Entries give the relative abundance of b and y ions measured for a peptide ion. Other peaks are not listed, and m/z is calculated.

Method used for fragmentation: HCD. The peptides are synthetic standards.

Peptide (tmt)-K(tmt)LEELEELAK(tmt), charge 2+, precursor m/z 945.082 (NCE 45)
(376.276 55) = y1,
(447.313 42) = y2,
(536.344 8) = b5++,
(560.397 24) = y3,
(587.428 100) = b1,
(600.866 14) = b6++,
(665.387 8) = b7++,
(689.440 13) = y4,
(700.512 25) = b2,
(818.482 10) = y5,
(829.555 46) = b3,
(931.566 12) = y6,
(958.597 55) = b4,
(1071.681 17) = b5,
(1189.651 3) = y8,
(1200.724 33) = b6,
(1302.735 11) = y9,
(1329.767 23) = b7,
(1442.851 4) = b8,
(1513.888 3) = b9

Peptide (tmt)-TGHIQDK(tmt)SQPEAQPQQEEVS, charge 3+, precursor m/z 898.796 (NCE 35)
(205.118 2) = y2,
(331.218 2) = b1,
(388.239 1) = b2,
(525.298 6) = b3,
(619.867 5) = b7++,
(638.382 3) = b4,
(663.383 6) = b8++,
(727.412 41) = b9++,
(766.441 2) = b5,
(775.938 1) = b10++,
(816.373 4) = y7,
(840.459 25) = b11++,
(875.978 34) = b12++,
(881.468 9) = b6,
(940.007 100) = b13++,
(988.534 2) = b14++,
(1052.563 11) = b15++,
(1116.592 2) = b16++,
(1181.114 1) = b17++,
(1245.635 2) = b18++,
(1453.816 3) = b9

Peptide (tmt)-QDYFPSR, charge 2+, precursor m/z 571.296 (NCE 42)
(175.119 51) = y1,
(262.151 3) = y2,
(358.229 17) = b1,
(359.204 23) = y3,
(473.256 100) = b2,
(506.272 9) = y4,
(636.319 52) = b3,
(669.336 55) = y5,
(783.387 22) = b4,
(784.362 15) = y6,
(880.440 2) = b5

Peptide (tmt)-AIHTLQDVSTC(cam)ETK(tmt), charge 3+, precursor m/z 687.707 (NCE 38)
(276.179 34) = b3++,
(301.207 15) = b1,
(326.703 67) = b4++,
(376.276 54) = y1,
(383.245 15) = b5++,
(414.291 40) = b2,
(447.274 19) = b6++,
(477.323 50) = y2,
(504.787 100) = b7++,
(551.350 36) = b3,
(554.322 6) = b8++,
(597.838 2) = b9++,
(606.366 35) = y3,
(652.398 22) = b4,
(765.482 10) = b5,
(766.397 29) = y4,
(867.444 18) = y5,
(893.541 3) = b6,
(954.476 37) = y6,
(1008.568 7) = b7,
(1053.545 6) = y7,
(1168.572 6) = y8

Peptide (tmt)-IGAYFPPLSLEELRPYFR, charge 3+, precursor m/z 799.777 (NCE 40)
(175.119 43) = y1,
(322.187 3) = y2,
(343.254 30) = b1,
(369.706 2) = y5++,
(400.276 18) = b2,
(426.248 14) = y6++,
(471.313 59) = b3,
(490.769 8) = y7++,
(582.303 35) = y4,
(611.833 3) = y9++,
(634.376 100) = b4,
(655.349 2) = y10++,
(738.405 4) = y5,
(760.417 12) = y12++,
(781.445 90) = b5,
(808.943 34) = y13++,
(851.489 7) = y6,
(878.497 2) = b6,
(882.478 6) = y14++,
(908.514 3) = b14++,
(964.009 5) = y15++,
(980.531 4) = y7,
(999.528 4) = y16++,
(1028.039 14) = y17++,
(1109.574 3) = y8,
(1112.106 4) = b17++,
(1222.658 3) = y9,
(1309.690 5) = y10,
(1519.827 7) = y12,
(1616.880 12) = y13

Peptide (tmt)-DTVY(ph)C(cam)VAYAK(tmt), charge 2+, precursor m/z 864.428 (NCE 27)
(345.197 100) = b1,
(376.276 87) = y1,
(446.245 34) = b2,
(447.313 69) = y2,
(545.313 38) = b3,
(610.376 56) = y3,
(681.413 50) = y4,
(780.482 18) = y5,
(788.343 21) = b4,
(940.512 21) = y6,
(948.374 11) = b5,
(1047.442 21) = b6,
(1118.479 27) = b7,
(1183.542 24) = y7,
(1281.542 20) = b8,
(1282.610 24) = y8,
(1352.579 20) = b9,
(1383.658 31) = y9